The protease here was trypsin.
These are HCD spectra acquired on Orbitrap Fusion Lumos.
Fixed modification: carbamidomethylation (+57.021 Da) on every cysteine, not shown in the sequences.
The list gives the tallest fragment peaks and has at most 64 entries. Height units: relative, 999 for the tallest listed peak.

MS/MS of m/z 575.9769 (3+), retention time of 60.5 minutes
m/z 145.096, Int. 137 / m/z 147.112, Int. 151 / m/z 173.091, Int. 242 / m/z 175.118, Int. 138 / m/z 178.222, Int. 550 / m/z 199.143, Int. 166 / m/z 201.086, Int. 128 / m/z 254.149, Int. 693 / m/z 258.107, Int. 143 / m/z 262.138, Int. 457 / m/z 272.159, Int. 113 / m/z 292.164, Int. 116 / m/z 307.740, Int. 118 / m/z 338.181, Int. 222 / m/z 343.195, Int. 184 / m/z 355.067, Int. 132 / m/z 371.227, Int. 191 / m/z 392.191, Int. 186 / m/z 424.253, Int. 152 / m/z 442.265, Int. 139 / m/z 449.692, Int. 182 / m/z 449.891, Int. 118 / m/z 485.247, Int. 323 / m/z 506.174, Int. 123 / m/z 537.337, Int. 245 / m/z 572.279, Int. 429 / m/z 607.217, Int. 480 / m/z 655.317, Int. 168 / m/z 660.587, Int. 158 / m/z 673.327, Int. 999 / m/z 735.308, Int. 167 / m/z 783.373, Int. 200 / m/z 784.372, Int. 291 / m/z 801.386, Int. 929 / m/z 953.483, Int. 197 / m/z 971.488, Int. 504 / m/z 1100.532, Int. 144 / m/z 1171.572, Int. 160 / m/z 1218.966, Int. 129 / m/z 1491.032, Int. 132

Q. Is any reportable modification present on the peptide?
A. No.

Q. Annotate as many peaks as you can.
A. y1 +R 175.118 | y2 +Y 338.181 | y3 +F 485.247 | y4 +S 572.279 | y5 +T 673.327 | y6 +Q 801.386 | y8 +GL 971.488 | y9 +E 1100.532 | y10 +A 1171.572 | b2 +AT 173.091 | b3 +V 272.159 | b4 +V 371.227 | b5 +A 442.265 | y5-H2O 655.317 | y6-H2O 783.373 | y6-H2O 2+ 392.191 | y8-H2O 953.483 | b3-H2O 254.149 | b5-H2O 424.253 | b6-H2O 537.337 | a2 145.096 | internal VV 199.143 | internal AE 201.086 | internal AEG 258.107 | internal LQT 343.195

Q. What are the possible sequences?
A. ATVVALAEGLQTSFYR, 99%